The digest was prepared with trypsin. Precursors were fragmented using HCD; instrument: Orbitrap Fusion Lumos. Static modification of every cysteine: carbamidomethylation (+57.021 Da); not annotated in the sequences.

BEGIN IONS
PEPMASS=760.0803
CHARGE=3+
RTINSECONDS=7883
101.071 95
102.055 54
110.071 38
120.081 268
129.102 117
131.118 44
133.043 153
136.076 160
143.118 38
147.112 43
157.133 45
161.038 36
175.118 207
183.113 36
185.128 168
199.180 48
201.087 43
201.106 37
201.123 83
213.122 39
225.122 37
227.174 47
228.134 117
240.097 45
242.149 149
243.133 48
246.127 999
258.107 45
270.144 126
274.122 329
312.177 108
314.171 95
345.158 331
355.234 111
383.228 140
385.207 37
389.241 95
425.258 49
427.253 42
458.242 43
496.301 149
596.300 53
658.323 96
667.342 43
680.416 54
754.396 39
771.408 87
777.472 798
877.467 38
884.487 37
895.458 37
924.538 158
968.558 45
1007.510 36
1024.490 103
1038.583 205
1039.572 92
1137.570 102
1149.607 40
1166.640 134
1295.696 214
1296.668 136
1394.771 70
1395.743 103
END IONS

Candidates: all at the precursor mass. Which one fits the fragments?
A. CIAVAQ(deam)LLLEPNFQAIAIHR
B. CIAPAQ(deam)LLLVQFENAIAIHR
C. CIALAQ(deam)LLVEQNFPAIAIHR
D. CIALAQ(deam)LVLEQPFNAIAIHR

CIALAQ(deam)LLVEQNFPAIAIHR (C). In terms of matched b and y ions, the counts are 9 for A, 7 for B, 18 for C and 13 for D.

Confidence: confident
Identified fragments: a2 (246.127); y7 (777.472); b3 (345.158); b2 (274.122); imm F (120.081); y11 (1295.696); y1 (175.118); y9 (1038.583); IA internal (185.128); y8 (924.538); a1 (133.043); y4 (496.301); y10 (1166.640); y2 (312.177); b6 (658.323); imm Q (101.071); y7++ (389.241); LAQ(deam) internal (314.171); b7 (771.408); y12 (1394.771); imm E (102.055); y6 (680.416); y3 (425.258); LL-CO internal (199.180); Q(deam)L internal (243.133); LL internal (227.174); EQ internal (258.107); IA-CO internal (157.133); EQ-H2O internal (240.097); b4 (458.242); AQ(deam) internal (201.087); LAQ(deam)L internal (427.253); y10-NH3 (1149.607); precursor-NH3+++ (754.396); imm H (110.071); ALAQ(deam) internal (385.207); b8 (884.487)